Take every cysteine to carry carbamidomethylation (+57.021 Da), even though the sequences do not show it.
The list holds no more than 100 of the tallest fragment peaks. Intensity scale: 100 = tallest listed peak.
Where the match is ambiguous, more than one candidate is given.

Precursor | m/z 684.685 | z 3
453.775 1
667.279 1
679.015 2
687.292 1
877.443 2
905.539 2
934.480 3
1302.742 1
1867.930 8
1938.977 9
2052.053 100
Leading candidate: IANSDSYHMKPVHVVQAR
ID confidence: weak
Explained peaks: 2052.053 prec, 1938.977 y17, 1867.930 y16, 934.480 y16(2+), 905.539 y8, 877.443 y15(2+), 679.015 prec-NH3(3+)

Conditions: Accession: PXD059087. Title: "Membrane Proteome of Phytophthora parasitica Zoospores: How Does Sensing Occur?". The material is from Phytophthora nicotianae. Recorded for this sample: material: zoospore flagella membrane fraction; time: zoospore stage; medium: V8 liquid medium, then 2% water agar for 7 days, zoospores released in water; extract: membrane-enriched (Mem-PER), SDS-PAGE gel band in-gel tryptic digest. Peptides were generated by digestion with trypsin. Measurements were performed with timsTOF Pro as the instrument.